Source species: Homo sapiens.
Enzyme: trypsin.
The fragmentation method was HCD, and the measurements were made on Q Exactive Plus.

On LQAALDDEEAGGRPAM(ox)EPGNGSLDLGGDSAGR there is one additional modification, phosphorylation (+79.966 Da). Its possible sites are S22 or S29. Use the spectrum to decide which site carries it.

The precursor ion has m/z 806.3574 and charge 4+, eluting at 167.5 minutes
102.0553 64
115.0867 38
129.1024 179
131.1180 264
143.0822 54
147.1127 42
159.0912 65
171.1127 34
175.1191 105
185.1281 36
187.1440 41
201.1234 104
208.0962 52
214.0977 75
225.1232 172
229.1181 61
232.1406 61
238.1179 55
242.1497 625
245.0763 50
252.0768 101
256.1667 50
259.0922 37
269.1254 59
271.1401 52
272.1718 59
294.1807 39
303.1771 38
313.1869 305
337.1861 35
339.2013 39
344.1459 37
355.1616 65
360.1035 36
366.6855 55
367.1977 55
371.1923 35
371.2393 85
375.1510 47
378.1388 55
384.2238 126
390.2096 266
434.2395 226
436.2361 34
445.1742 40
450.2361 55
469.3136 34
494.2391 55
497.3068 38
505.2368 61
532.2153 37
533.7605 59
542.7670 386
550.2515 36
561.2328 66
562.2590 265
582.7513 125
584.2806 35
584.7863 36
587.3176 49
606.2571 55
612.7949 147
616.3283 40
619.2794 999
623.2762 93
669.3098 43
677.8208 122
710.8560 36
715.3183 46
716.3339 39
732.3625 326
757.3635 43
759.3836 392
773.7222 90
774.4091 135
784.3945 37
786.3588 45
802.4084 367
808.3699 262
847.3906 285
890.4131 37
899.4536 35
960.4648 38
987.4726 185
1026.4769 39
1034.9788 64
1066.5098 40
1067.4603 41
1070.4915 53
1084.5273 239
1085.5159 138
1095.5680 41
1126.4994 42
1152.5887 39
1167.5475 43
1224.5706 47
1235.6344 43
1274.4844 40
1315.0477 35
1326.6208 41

With the modification at S22, the peptide reads LQAALDDEEAGGRPAM(ox)EPGNGS(ph)LDLGGDSAGR. Supporting ion data: y7 at 619.2794, y8 at 732.3625 and y9 at 847.3906. Fit: S22, not S29.

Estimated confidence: 99%
Interpreted peaks:
175.12,y1 +R
232.14,y2 +G
303.18,y3 +A
390.21,y4 +S
505.24,y5 +D
562.26,y6 +G
619.28,y7 +G
732.36,y8 +L
366.69,y8^2
847.39,y9 +D
242.15,b2 +LQ
313.19,b3 +A
384.22,b4 +A
497.31,b5 +L
1326.62,b13
677.82,y15-H3PO4^2
1034.98,y22-H3PO4^2
1070.49,y23-H3PO4^2
225.12,b2-NH3
367.20,b4-NH3
469.31,a5
256.17,int. AAL
269.13,int. PGN
271.14,int. QAA
344.15,int. LDD
360.10,int. DDE
371.19,int. AALD
445.17,int. PAM(ox)E
102.06,immonium E